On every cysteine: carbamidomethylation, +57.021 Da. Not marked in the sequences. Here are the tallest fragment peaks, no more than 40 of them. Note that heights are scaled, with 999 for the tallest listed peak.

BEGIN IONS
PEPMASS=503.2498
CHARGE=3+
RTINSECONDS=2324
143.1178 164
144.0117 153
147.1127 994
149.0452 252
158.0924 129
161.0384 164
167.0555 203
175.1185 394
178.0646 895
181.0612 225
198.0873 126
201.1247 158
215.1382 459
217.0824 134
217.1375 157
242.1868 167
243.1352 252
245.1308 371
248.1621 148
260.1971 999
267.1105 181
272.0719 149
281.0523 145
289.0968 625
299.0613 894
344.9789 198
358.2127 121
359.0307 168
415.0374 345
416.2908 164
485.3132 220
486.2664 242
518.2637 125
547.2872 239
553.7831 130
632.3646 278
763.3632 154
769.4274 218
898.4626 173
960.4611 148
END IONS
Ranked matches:
1. CQIAHEHTDGVIK (0.99)
Formula: C63H102N20O21S | Theoretical neutral mass: 1506.7249 Da | Precursor error: +1.8 ppm | Cleavages seen: 9 of 12 | Order not fixed by the main ion series: C1-Q2, T8-D9, G10-V11
Matched peaks: 147.11 y1; 260.20 y2; 416.29 y4; 632.36 y6; 769.43 y7; 898.46 y8; 518.26 y9++; 553.78 y10++; 289.10 b2; 242.19 y2-H2O; 272.07 b2-NH3

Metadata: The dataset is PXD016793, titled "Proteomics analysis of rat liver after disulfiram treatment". The sample originates from Rattus norvegicus. Sample conditions: strain: Sprague-Dawley; material: liver; treatment: none (standard diet alone); dose: 0 mg/kg body weight; medium: standard diet; time: 12 weeks. Proteins were subjected to digestion with trypsin. Acquisition: HCD on Q Exactive.